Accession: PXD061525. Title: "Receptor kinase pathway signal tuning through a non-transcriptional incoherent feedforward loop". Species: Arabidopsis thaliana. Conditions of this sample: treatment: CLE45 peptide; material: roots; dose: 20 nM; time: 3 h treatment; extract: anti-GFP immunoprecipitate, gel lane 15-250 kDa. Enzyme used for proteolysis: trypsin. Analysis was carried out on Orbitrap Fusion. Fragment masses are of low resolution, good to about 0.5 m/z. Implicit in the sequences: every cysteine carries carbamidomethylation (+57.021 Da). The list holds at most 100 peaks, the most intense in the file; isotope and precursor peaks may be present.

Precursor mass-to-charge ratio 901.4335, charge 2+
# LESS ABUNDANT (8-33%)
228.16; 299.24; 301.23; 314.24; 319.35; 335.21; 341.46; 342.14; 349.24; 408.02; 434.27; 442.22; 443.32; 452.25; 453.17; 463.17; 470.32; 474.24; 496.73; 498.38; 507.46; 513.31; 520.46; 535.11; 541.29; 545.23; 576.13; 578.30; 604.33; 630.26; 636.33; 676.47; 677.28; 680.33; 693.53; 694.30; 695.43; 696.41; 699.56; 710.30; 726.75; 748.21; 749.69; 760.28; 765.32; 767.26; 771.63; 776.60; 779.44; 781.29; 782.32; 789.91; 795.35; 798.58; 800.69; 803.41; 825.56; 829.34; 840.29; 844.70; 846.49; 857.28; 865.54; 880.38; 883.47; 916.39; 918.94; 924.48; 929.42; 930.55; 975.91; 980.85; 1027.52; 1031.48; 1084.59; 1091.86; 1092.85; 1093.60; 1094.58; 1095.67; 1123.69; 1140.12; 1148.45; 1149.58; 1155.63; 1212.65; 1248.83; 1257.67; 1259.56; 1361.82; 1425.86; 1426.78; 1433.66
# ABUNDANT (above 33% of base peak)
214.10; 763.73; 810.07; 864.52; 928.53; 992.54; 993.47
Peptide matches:
1) VNVGGYGYPAM[Oxidation]VAM[Oxidation]NVK	very likely, 90%
Mods: oxidation on M11 and oxidation on M14; Mass error: -0.8 ppm; Intensity explained: 17%; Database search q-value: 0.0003; Source protein: Protein disulfide-isomerase 2-3 (PDIL2-3, O48773); Neutral mass: 1800.852 Da
Interpreted peaks:
mz,ion
992.54,y9
214.10,b2
993.47,y9 M+1
1212.65,y11
578.30,y5
496.73,y9(2+)
1155.63,y10
677.28,y6
228.16,y2-18
630.26,b7-17
342.14,a4 or y3-18